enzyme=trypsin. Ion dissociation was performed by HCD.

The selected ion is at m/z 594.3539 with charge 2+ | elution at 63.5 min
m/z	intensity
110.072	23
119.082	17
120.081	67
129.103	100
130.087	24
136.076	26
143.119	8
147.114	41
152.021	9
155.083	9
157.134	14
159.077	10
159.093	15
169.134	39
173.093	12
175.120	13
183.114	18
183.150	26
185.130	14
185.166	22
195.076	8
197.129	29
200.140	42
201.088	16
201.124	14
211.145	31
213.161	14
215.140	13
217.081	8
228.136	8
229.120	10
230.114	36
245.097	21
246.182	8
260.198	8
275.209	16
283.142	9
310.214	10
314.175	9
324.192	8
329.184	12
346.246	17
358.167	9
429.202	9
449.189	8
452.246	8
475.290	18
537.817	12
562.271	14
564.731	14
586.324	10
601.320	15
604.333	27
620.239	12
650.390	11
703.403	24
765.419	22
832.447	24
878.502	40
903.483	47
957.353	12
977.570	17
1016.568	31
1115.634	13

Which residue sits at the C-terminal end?
That is lysine (K).

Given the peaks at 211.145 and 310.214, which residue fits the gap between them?
The spacing of 99.069 matches valine (V), whose residue mass is 99.068.

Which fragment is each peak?
y1 +K 147.114 | y2 +V 246.182 | y6 650.390 | y7 +D 765.419 | y8 +L 878.502 | y9 +V 977.570 | y10^2+ +P 537.817 | b2 +LP 211.145 | b3 +V 310.214 | y1-18 129.103 | y1-17 130.087 | a2 183.150 | Imm-F 120.081

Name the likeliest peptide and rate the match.
LPVLDGSFLVK (confidence 0.99)

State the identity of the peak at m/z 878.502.
m/z 878.502 represents y8, namely the last 8 residues (LDGSFLVK), charge 1+.

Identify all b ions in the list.
b2 and b3.

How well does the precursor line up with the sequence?
The calculated m/z is 594.3554, so the error is -2.5 ppm.